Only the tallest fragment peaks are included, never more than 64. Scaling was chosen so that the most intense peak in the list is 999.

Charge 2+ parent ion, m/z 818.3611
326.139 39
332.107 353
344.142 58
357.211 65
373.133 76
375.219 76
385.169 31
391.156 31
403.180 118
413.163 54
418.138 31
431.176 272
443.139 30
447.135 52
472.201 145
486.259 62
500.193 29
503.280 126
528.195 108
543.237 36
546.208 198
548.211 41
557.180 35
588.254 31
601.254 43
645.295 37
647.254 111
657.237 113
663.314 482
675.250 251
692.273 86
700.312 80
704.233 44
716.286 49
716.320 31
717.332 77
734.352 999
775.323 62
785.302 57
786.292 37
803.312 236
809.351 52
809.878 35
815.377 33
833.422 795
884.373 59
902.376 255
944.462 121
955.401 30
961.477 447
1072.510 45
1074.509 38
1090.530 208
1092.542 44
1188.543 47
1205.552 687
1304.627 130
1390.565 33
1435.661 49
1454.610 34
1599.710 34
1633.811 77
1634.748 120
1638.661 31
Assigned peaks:
- 734.352: y6
- 833.422: y7
- 1205.552: y10
- 663.314: y5
- 961.477: y8
- 332.107: b3
- 431.176: b4
- 902.376: b8
- 675.250: b6
- 803.312: b7
- 1090.530: y9
- 546.208: b5
- 1304.627: y11
- 503.280: y4
- 944.462: y8-NH3
- 403.180: a4
- 657.237: b6-H2O
- 647.254: a6
- 528.195: b5-H2O
- 717.332: y12++
- 375.219: y3
- 357.211: y3-H2O
- 486.259: y4-NH3
- 884.373: b8-H2O
- 785.302: b7-H2O
- 413.163: b4-H2O
- 809.351: precursor-H2O++
- 1188.543: y10-NH3
- 1072.510: y9-H2O
- 645.295: y5-H2O
- 786.292: b7-NH3
- 1390.565: b12
- 418.138: internal C(+57.02)QE
- 955.401: b9-H2O
Potential peptides:
* SDEVDEQVAC(+57.02)QEVK, probability 99%
Formula: C65H106N18O29S
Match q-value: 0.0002

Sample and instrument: Organism: Homo sapiens. Digestion protease: trypsin. The mass spectrometer was timsTOF Pro. Fragments with a clear isotope pattern were recalculated as singly charged ions.